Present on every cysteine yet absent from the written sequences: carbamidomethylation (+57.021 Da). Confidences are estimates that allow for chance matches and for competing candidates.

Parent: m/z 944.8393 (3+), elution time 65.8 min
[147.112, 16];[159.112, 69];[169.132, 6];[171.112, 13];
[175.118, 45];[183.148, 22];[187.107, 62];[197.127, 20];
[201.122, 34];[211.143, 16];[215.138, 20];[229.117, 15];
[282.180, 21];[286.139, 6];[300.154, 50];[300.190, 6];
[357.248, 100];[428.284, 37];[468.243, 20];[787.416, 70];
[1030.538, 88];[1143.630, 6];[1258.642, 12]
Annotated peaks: 147.112 is y1, 159.112 is a2, 171.112 is internal-LG, 183.148 is internal-PL-28, 187.107 is b2, 197.127 is internal-IT-18, 201.122 is internal-LS, 211.143 is internal-PL, 215.138 is internal-IT, 229.117 is internal-DL, 282.180 is b3-18, 300.154 is internal-ADL, 300.190 is b3, 357.248 is y3, 428.284 is y4, 468.243 is b5-17, 787.416 is y7, 1030.538 is y10, 1143.630 is y11, 1258.642 is y12
Candidate: SVLGQLGITKVFSN[+0.9840]GADLSGVTEEAPLK as its M+1 isotope
Probability correct: 60%
Also possible: SVLGQ[+0.9840]LGITKVFSN[+0.9840]GADLSGVTEEAPLK (20%); SVLGQ[+0.9840]LGITKVFSNGADLSGVTEEAPLK as its M+1 isotope (5%)
A deamidated peptide is hard to tell from a heavier isotope of the unmodified one.
From protein: Alpha-1-antitrypsin (SERPINA1, P01009)

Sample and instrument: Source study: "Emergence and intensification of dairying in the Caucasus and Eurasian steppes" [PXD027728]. Species sampled: Homo sapiens. Sample details: material: dental calculus. Enzymatic digestion was performed using trypsin. The experiment used Q Exactive as its mass spectrometer.